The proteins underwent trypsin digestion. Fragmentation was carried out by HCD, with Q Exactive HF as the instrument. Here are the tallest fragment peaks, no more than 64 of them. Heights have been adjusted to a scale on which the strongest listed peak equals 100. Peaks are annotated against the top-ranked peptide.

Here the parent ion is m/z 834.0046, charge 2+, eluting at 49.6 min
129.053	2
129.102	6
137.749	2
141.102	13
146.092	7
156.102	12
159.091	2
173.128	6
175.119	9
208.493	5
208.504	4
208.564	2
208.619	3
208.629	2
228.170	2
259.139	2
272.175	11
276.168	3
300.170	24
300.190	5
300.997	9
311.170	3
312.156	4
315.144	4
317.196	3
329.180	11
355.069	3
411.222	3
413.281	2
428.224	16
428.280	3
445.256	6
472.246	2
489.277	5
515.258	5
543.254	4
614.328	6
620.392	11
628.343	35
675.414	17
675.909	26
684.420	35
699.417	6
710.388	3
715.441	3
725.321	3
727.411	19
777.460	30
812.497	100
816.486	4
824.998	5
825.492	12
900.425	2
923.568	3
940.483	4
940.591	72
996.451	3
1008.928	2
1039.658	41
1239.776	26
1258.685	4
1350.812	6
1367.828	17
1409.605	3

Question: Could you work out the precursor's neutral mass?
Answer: The value is 1665.995 Da, the product of (m/z − 1.00728) and 2.

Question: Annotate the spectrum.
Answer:
175.119 → y_1 +R
276.168 → y_2 +T
489.277 → y_4 +NV
715.441 → y_6 +LL
812.497 → y_7 +P
940.591 → y_8 +K
1039.658 → y_9 +V
1239.776 → y_10 +K[Lactyl]
620.392 → y_10^2
1367.828 → y_11 +Q
684.420 → y_11^2
777.460 → y_12^2 +W
300.170 → b_2 +LW
428.224 → b_3 +Q
628.343 → b_4 +K[Lactyl]
727.411 → b_5 +V
259.139 → y_2-17
472.246 → y_4-17
923.568 → y_8-17
1350.812 → y_11-17
675.414 → y_11-18^2
675.909 → y_11-17^2
710.388 → b_5-17
272.175 → a_2
699.417 → a_5
824.998 → precursor-18^2
825.492 → precursor-17^2
228.170 → internal-VK
300.190 → internal-K[Lactyl]V
315.144 → internal-WQ
329.180 → internal-QK[Lactyl]
515.258 → internal-WQK[Lactyl]
614.328 → internal-WQK[Lactyl]V
159.091 → W immonium

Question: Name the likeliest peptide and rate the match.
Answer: LWQK[Lactyl]VKPLLNVTR
Assignment confidence: 0.90

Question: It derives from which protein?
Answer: Myosin heavy chain, muscle isoform X5 (LOC113201709, A0A9C6XQK9, Frankliniella occidentalis), residues 838 to 850; number of other genes with the same peptide: 1.

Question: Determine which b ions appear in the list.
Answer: b2, b3, b4 and b5.

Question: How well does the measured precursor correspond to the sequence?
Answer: Calculated m/z 834.0038 implies an error of +1.0 ppm.